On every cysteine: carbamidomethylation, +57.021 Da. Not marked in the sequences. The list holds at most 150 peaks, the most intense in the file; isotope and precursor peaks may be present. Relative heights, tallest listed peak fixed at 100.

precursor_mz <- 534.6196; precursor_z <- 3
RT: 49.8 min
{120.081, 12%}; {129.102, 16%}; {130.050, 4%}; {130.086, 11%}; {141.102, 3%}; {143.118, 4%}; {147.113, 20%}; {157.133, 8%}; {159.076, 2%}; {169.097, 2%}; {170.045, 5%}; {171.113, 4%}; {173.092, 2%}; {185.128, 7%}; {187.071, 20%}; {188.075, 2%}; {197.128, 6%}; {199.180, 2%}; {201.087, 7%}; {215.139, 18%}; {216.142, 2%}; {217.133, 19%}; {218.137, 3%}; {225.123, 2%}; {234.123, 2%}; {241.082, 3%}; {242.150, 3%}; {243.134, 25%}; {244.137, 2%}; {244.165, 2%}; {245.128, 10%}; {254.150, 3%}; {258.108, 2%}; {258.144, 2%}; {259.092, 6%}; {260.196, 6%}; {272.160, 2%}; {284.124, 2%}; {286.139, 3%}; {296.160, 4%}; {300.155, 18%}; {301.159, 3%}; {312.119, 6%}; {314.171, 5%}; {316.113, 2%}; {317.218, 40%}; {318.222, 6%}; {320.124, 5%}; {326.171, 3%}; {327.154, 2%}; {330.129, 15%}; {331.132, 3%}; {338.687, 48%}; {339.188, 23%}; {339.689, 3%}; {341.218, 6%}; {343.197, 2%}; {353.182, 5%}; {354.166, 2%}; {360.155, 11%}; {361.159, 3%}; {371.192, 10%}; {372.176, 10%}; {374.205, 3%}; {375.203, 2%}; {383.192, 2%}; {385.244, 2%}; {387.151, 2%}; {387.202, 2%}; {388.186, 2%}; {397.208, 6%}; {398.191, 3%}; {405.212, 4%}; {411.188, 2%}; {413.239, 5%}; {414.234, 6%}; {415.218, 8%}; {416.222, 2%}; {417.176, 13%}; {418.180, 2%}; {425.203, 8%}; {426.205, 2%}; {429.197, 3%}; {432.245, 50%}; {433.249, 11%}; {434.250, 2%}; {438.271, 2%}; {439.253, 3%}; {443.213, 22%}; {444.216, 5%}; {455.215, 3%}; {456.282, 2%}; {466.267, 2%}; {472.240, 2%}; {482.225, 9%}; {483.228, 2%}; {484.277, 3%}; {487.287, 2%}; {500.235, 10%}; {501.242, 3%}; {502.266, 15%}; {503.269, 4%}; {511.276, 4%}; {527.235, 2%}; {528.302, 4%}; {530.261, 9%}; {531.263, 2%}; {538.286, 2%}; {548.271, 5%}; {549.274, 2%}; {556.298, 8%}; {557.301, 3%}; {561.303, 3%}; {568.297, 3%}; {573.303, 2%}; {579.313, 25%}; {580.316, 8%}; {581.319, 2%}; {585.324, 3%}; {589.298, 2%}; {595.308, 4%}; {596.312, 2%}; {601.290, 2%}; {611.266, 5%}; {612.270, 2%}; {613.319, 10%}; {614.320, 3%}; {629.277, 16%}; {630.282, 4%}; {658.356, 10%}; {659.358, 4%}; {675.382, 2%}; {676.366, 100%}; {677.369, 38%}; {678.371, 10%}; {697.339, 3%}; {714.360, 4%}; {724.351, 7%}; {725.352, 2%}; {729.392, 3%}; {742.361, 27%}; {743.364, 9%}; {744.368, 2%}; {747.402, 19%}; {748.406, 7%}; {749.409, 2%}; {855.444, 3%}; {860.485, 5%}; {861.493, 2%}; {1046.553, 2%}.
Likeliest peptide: IEEALGELAPFN[Deamidated]GLK
Match probability: 0.99
Chemical formula: C73H116N16O24; Matched intensity: 80%; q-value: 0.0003; From protein: Enolase (eno, B6EKL8); Precursor neutral mass: 1600.837 Da
Interpreted peaks:
mz,ion
147.11,y1
260.20,y2
317.22,y3
432.25,y4
579.31,y5
676.37,y6
338.69,y6++
747.40,y7
374.21,y7++
860.49,y8
1046.55,y10
243.13,b2
372.18,b3
443.21,b4
556.30,b5
613.32,b6
742.36,b7
855.44,b8
129.10,y1-H2O
130.09,y1-NH3
414.23,y4-H2O
415.22,y4-NH3
225.12,b2-H2O
354.17,b3-H2O
425.20,b4-H2O
538.29,b5-H2O
595.31,b6-H2O
724.35,b7-H2O
215.14,a2
528.30,a5
585.32,a6
141.10,AP-CO internal
143.12,LG-CO internal
157.13,AL-CO internal
159.08,GE-CO internal
169.10,AP internal
171.11,LG internal
173.09,EA-CO internal
185.13,AL internal
187.07,GE internal
201.09,EA internal
217.13,PF-CO internal
241.08,EE-H2O internal
242.15,ALG internal
245.13,PF internal
259.09,EE internal
286.14,N[Deamidated]GL internal
296.16,EAL-H2O internal
300.16,LGE internal
312.12,EEA-H2O internal
314.17,EAL internal
320.12,FN[Deamidated]G internal
330.13,EEA internal
360.16,PFN[Deamidated] internal
371.19,EALG internal
413.24,LGEL internal
417.18,PFN[Deamidated]G internal
530.26,PFN[Deamidated]GL internal
120.08,imm. F
188.08,GE internal 13C
216.14,a2 13C
218.14,PF-CO internal 13C
244.14,b2 13C
301.16,LGE internal 13C
318.22,y3 13C
331.13,EEA internal 13C
339.19,y6++ 13C
339.69,y6++ 13C2
361.16,PFN[Deamidated] internal 13C
416.22,y4-NH3 13C
418.18,PFN[Deamidated]G internal 13C
426.21,b4-H2O 13C
433.25,y4 13C
434.25,y4 13C2
444.22,b4 13C
531.26,PFN[Deamidated]GL internal 13C
557.30,b5 13C
580.32,y5 13C
581.32,y5 13C2
596.31,b6-H2O 13C
614.32,b6 13C
677.37,y6 13C
678.37,y6 13C2
725.35,b7-H2O 13C
743.36,b7 13C
744.37,b7 13C2
748.41,y7 13C
749.41,y7 13C2
861.49,y8 13C

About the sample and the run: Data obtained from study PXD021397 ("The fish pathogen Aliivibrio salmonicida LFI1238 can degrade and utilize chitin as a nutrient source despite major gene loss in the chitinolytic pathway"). Taxon: Aliivibrio salmonicida LFI1238. Recorded for this sample: strain: LFI1238; medium: minimal medium with 1% beta-chitin as sole carbon source; time: mid-exponential phase. Cleavage enzyme: trypsin. How were the spectra acquired? On Q Exactive, using HCD.